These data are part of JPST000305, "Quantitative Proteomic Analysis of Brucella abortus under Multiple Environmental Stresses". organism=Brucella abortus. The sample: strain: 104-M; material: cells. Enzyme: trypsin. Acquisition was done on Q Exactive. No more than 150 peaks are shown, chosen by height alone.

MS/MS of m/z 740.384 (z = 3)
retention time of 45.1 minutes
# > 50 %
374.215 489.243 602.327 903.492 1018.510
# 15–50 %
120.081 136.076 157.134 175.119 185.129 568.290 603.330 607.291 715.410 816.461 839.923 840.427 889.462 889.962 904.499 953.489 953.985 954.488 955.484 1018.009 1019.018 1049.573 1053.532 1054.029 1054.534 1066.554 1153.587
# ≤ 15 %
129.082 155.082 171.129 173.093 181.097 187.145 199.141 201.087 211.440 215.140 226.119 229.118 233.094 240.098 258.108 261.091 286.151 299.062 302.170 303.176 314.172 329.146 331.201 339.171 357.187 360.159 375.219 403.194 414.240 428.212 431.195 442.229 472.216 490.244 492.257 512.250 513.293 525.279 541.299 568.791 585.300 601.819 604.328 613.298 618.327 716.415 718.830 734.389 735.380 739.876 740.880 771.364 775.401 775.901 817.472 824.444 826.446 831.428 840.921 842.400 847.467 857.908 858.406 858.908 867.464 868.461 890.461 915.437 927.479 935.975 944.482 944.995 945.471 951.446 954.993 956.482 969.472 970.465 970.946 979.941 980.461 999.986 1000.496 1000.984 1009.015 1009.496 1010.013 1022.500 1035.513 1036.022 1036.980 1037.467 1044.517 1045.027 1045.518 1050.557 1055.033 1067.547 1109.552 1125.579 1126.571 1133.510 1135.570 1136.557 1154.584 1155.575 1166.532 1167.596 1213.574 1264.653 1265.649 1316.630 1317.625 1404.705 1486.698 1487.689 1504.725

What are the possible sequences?
IAEQVEREPTYSTIIDAQR
ID confidence: very strong, 99%

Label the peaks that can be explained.
175.119 = y1; 303.176 = y2; 374.215 = y3; 489.243 = y4; 602.327 = y5; 715.410 = y6; 816.461 = y7; 903.492 = y8; 1066.554 = y9; 1167.596 = y10; 1264.653 = y11; 775.401 = y13++; 839.923 = y14++; 889.462 = y15++; 953.489 = y16++; 1018.009 = y17++; 1053.532 = y18++; 185.129 = b2; 314.172 = b3; 442.229 = b4; 541.299 = b5; 826.446 = b7; 955.484 = b8; 1153.587 = b10; 1504.725 = b13; 286.151 = y2-NH3; 357.187 = y3-NH3; 472.216 = y4-NH3; 585.300 = y5-NH3; 944.482 = y16-H2O++; 1009.496 = y17-NH3++; 1044.517 = y18-H2O++; 1035.513 = b9-NH3; 1135.570 = b10-H2O; 1136.557 = b10-NH3; 568.290 = b10-H2O++; 157.134 = a2; 173.093 = internal-AE-CO; 187.145 = internal-TI-CO; 201.087 = internal-AE; 215.140 = internal-TI; 229.118 = internal-VE; 240.098 = internal-EQ-H2O; 258.108 = internal-EQ; 302.170 = internal-STI; 329.146 = internal-AEQ; 428.212 = internal-AEQV; 512.250 = internal-EREP; 136.076 = imm(Y); 375.219 = y3 M+1; 490.244 = y4 M+1; 568.791 = b10-H2O++ M+1; 603.330 = y5 M+1; 604.328 = y5 M+2; 716.415 = y6 M+1; 817.472 = y7 M+1; 840.427 = y14++ M+1; 840.921 = y14++ M+2; 889.962 = y15++ M+1; 890.461 = y15++ M+2; 904.499 = y8 M+1; 953.985 = y16++ M+1; 954.488 = y16++ M+2; 954.993 = y16++ M+3; 956.482 = b8 M+1; 1018.510 = y17++ M+1; 1019.018 = y17++ M+2; 1045.027 = y18-H2O++ M+1; 1054.029 = y18++ M+1; 1054.534 = y18++ M+2; 1055.033 = y18++ M+3; 1154.584 = b10 M+1; 1265.649 = y11 M+1

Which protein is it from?
Pyruvate kinase (pyk, Q57BD3), residues 328 to 346.

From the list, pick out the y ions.
y1, y2, y3, y4, y5, y6, y7, y8, y9, y10, y11, y13, y14, y15, y16, y17 and y18.

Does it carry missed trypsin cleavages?
Cleavage did not occur after R7; the total is 1.